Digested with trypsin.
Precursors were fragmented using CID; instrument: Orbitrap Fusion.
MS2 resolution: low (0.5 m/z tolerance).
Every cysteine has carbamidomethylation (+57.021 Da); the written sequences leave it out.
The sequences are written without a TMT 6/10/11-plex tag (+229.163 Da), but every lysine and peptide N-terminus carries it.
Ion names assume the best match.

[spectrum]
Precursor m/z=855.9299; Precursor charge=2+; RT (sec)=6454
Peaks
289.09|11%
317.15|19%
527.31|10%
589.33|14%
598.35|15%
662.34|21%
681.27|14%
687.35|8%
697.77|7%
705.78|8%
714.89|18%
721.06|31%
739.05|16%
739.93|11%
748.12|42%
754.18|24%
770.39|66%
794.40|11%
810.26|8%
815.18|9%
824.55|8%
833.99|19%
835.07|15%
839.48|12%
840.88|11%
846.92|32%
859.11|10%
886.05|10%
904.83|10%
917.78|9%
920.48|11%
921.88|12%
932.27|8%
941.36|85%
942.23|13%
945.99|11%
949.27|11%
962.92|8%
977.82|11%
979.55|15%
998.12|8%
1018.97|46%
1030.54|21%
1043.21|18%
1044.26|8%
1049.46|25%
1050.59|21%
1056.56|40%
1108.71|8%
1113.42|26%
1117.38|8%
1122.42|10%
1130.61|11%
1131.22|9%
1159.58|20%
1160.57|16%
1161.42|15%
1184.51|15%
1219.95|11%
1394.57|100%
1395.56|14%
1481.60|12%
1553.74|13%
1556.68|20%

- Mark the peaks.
  1394.57 is y12, 941.36 is y7, 770.39 is b6, 1056.56 is y8, 846.92 is parent-H2O^2, 1113.42 is y9, 1030.54 is b8, 317.15 is b1, 1184.51 is y10, 598.35 is b4, 681.27 is y5, 1395.56 is y12 M+1, 942.23 is y7 M+1, 794.40 is y6, 289.09 is a1, 527.31 is b3, 697.77 is y12^2

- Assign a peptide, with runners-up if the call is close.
  SPLAGDFISMQCR (near certain)

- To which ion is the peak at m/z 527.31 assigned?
  Identity of m/z 527.31: b3 - the first 3 residues (SPL), charge 1+.